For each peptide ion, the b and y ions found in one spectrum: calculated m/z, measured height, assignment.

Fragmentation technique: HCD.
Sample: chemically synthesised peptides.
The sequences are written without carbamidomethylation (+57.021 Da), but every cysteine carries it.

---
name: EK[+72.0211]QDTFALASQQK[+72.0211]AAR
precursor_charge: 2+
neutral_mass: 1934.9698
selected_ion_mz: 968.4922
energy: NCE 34
data:
  - [175.119, 794, "y1"]
  - [246.156, 125, "y2"]
  - [330.166, 160, "b2"]
  - [517.309, 78, "y4"]
  - [645.368, 182, "y5"]
  - [773.426, 141, "y6"]
  - [860.458, 833, "y7"]
  - [892.405, 95, "b7"]
  - [931.496, 1000, "y8"]
  - [1044.580, 773, "y9"]
  - [1115.617, 746, "y10"]
  - [1262.685, 477, "y11"]
  - [1363.733, 259, "y12"]
  - [1478.760, 264, "y13"]
  - [1606.818, 209, "y14"]

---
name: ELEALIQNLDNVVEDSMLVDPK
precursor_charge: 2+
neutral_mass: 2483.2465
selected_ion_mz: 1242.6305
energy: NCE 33
data:
  - [147.113, 97, "y1"]
  - [243.134, 329, "b2"]
  - [244.166, 1000, "y2"]
  - [359.193, 203, "y3"]
  - [372.177, 252, "b3"]
  - [443.214, 404, "b4"]
  - [458.261, 69, "y4"]
  - [556.298, 312, "b5"]
  - [571.345, 99, "y5"]
  - [669.382, 63, "b6"]
  - [702.385, 39, "y6"]
  - [789.417, 156, "y7"]
  - [904.444, 58, "y8"]
  - [1024.567, 24, "b9"]
  - [1033.487, 123, "y9"]
  - [1132.555, 172, "y10"]
  - [1231.624, 66, "y11"]
  - [1345.667, 57, "y12"]
  - [1460.694, 107, "y13"]
  - [1573.778, 71, "y14"]
  - [1687.821, 50, "y15"]

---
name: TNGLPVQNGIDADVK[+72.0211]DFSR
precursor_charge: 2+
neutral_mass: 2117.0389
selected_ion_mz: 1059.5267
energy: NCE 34
data:
  - [175.119, 1000, "y1"]
  - [216.098, 531, "b2"]
  - [273.119, 972, "b3"]
  - [409.219, 406, "y3"]
  - [823.431, 255, "y6"]
  - [824.426, 282, "b8"]
  - [938.458, 156, "y7"]
  - [1009.495, 221, "y8"]
  - [1124.522, 185, "y9"]
  - [1295.623, 264, "b13"]

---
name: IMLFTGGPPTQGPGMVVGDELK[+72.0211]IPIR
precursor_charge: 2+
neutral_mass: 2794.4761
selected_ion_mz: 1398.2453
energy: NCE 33
data:
  - [175.119, 260, "y1"]
  - [245.132, 264, "b2"]
  - [358.216, 96, "b3"]
  - [385.256, 1000, "y3"]
  - [498.340, 183, "y4"]
  - [698.456, 175, "y5"]
  - [811.540, 136, "y6"]
  - [940.583, 359, "y7"]
  - [1038.562, 672, "y19^2"]
  - [1055.609, 87, "y8"]
  - [1112.631, 494, "y9"]
  - [1211.699, 280, "y10"]
  - [1310.768, 244, "y11"]
  - [1441.808, 65, "y12"]
  - [1498.830, 64, "y13"]
  - [1595.883, 334, "y14"]
  - [1652.904, 590, "y15"]
  - [1979.063, 65, "y18"]

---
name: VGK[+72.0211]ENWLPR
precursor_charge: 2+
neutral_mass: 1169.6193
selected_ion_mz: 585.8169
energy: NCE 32
data:
  - [157.097, 212, "b2"]
  - [175.119, 397, "y1"]
  - [272.172, 1000, "y2"]
  - [286.171, 5, "y4^2"]
  - [343.193, 57, "y5^2"]
  - [357.213, 398, "b3"]
  - [385.256, 384, "y3"]
  - [486.256, 48, "b4"]
  - [507.772, 75, "y7^2"]
  - [536.283, 19, "y8^2"]
  - [571.335, 195, "y4"]
  - [600.299, 72, "b5"]
  - [685.378, 499, "y5"]
  - [786.378, 15, "b6"]
  - [814.421, 714, "y6"]
  - [1014.537, 89, "y7"]
  - [1071.558, 477, "y8"]

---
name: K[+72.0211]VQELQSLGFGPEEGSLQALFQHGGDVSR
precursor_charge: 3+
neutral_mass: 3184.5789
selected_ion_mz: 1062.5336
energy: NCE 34
data:
  - [175.119, 1000, "y1"]
  - [262.151, 87, "y2"]
  - [300.192, 333, "b2"]
  - [361.219, 244, "y3"]
  - [428.250, 342, "b3"]
  - [533.268, 97, "y5"]
  - [557.293, 341, "b4"]
  - [590.289, 583, "y6"]
  - [670.377, 126, "b5"]
  - [727.348, 394, "y7"]
  - [855.407, 260, "y8"]
  - [885.468, 163, "b7"]
  - [963.969, 110, "y18^2"]
  - [992.480, 365, "y19^2"]
  - [1002.475, 429, "y9"]
  - [1066.014, 163, "y20^2"]
  - [1094.525, 318, "y21^2"]
  - [1115.559, 343, "y10"]
  - [1186.596, 286, "y11"]
  - [1194.583, 214, "y23^2"]
  - [1298.656, 128, "b23^2"]
  - [1314.655, 330, "y12"]
  - [1427.739, 170, "y13"]
  - [1571.792, 202, "y15"]

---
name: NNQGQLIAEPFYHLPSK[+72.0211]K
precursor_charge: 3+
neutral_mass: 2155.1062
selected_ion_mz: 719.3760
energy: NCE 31
data:
  - [147.113, 465, "y1"]
  - [229.093, 569, "b2"]
  - [347.229, 133, "y2"]
  - [357.152, 434, "b3"]
  - [391.232, 55, "y6^2"]
  - [414.173, 126, "b4"]
  - [434.261, 113, "y3"]
  - [472.764, 17, "y7^2"]
  - [531.314, 1000, "y4"]
  - [546.298, 28, "y8^2"]
  - [594.824, 827, "y9^2"]
  - [644.398, 313, "y5"]
  - [659.346, 108, "y10^2"]
  - [694.864, 389, "y11^2"]
  - [751.406, 444, "y12^2"]
  - [781.457, 157, "y6"]
  - [807.948, 252, "y13^2"]
  - [871.977, 14, "y14^2"]
  - [900.488, 154, "y15^2"]
  - [905.450, 20, "b16^2"]
  - [944.520, 123, "y7"]
  - [964.517, 55, "y16^2"]
  - [968.480, 15, "b9"]
  - [1005.508, 15, "b17^2"]
  - [1065.532, 4, "b10"]
  - [1091.588, 43, "y8"]
  - [1188.641, 592, "y9"]
  - [1317.684, 83, "y10"]
  - [1388.721, 271, "y11"]
  - [1501.805, 35, "y12"]
  - [1614.889, 12, "y13"]

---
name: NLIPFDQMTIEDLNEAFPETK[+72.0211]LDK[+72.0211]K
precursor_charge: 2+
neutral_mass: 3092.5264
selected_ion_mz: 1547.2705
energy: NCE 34
data:
  - [147.113, 35, "y1"]
  - [228.134, 337, "b2"]
  - [341.218, 263, "b3"]
  - [347.229, 226, "y2"]
  - [462.256, 99, "y3"]
  - [575.340, 134, "y4"]
  - [775.456, 124, "y5"]
  - [876.504, 189, "y6"]
  - [1005.546, 37, "y7"]
  - [1102.599, 1000, "y8"]
  - [1249.667, 229, "y9"]
  - [1320.705, 124, "y10"]
  - [1449.747, 42, "y11"]
  - [1563.790, 103, "y12"]
  - [1920.944, 57, "y15"]

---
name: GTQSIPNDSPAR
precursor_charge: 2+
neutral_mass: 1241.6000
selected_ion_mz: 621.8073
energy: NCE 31
data:
  - [159.076, 85, "b2"]
  - [175.119, 242, "y1"]
  - [246.156, 40, "y2"]
  - [287.135, 49, "b3"]
  - [343.209, 42, "y3"]
  - [374.167, 79, "b4"]
  - [378.685, 31, "y7^2"]
  - [430.241, 197, "y4"]
  - [435.227, 14, "y8^2"]
  - [478.743, 9, "y9^2"]
  - [487.251, 30, "b5"]
  - [545.268, 3, "y5"]
  - [756.363, 1000, "y7"]
  - [813.374, 11, "b8"]
  - [869.448, 50, "y8"]
  - [900.406, 3, "b9"]
  - [956.480, 141, "y9"]
  - [1084.538, 5, "y10"]

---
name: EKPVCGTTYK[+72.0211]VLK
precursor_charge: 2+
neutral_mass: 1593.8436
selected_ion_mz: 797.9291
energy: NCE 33
data:
  - [147.113, 376, "y1"]
  - [258.145, 175, "b2"]
  - [260.197, 451, "y2"]
  - [355.198, 41, "b3"]
  - [359.265, 211, "y3"]
  - [454.266, 119, "b4"]
  - [518.742, 80, "b9^2"]
  - [559.381, 277, "y4"]
  - [722.445, 155, "y5"]
  - [823.492, 256, "y6"]
  - [924.540, 224, "y7"]
  - [981.562, 1000, "y8"]
  - [1036.477, 256, "b9"]

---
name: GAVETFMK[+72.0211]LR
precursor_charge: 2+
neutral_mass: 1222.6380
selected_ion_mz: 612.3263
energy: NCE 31
data:
  - [129.066, 212, "b2"]
  - [228.134, 610, "b3"]
  - [288.203, 303, "y2"]
  - [357.177, 127, "b4"]
  - [383.718, 192, "y5^2"]
  - [434.241, 53, "y6^2"]
  - [458.225, 129, "b5"]
  - [488.319, 464, "y3"]
  - [605.293, 124, "b6"]
  - [619.360, 796, "y4"]
  - [766.428, 728, "y5"]
  - [867.476, 1000, "y6"]
  - [936.450, 7, "b8"]
  - [996.518, 999, "y7"]
  - [1049.534, 22, "b9"]
  - [1095.587, 77, "y8"]

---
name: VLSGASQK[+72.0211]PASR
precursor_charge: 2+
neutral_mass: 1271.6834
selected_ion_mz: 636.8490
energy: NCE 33
data:
  - [175.119, 106, "y1"]
  - [213.160, 201, "b2"]
  - [262.151, 21, "y2"]
  - [300.192, 30, "b3"]
  - [333.188, 26, "y3"]
  - [357.213, 23, "b4"]
  - [430.241, 560, "y4"]
  - [530.773, 25, "y10^2"]
  - [630.357, 190, "y5"]
  - [758.416, 152, "y6"]
  - [843.457, 36, "b8"]
  - [845.448, 422, "y7"]
  - [916.485, 99, "y8"]
  - [973.506, 272, "y9"]
  - [1060.538, 1000, "y10"]
  - [1173.622, 26, "y11"]

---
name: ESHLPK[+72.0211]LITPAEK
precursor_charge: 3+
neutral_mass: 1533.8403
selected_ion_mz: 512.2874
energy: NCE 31
data:
  - [147.113, 983, "y1"]
  - [217.082, 166, "b2"]
  - [222.626, 120, "y4^2"]
  - [273.150, 215, "y5^2"]
  - [276.155, 164, "y2"]
  - [347.193, 161, "y3"]
  - [354.141, 114, "b3"]
  - [382.701, 265, "b6^2"]
  - [439.243, 279, "b7^2"]
  - [444.245, 1000, "y4"]
  - [467.225, 548, "b4"]
  - [545.293, 963, "y5"]
  - [546.308, 246, "b9^2"]
  - [591.361, 72, "y10^2"]
  - [630.353, 15, "b11^2"]
  - [658.377, 604, "y6"]
  - [764.394, 342, "b6"]
  - [771.461, 268, "y7"]
  - [877.478, 334, "b7"]

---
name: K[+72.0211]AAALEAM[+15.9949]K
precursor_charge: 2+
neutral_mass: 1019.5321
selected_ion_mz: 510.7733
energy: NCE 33
data:
  - [147.113, 214, "y1"]
  - [272.160, 526, "b2"]
  - [294.148, 267, "y2"]
  - [304.160, 9, "y5^2"]
  - [343.198, 738, "b3"]
  - [364.203, 7, "b7^2"]
  - [365.185, 356, "y3"]
  - [375.197, 7, "y7^2"]
  - [414.235, 116, "b4"]
  - [494.228, 226, "y4"]
  - [527.319, 48, "b5"]
  - [607.312, 272, "y5"]
  - [656.361, 42, "b6"]
  - [678.349, 335, "y6"]
  - [727.398, 64, "b7"]
  - [749.386, 1000, "y7"]
  - [820.423, 507, "y8"]
  - [874.434, 35, "b8"]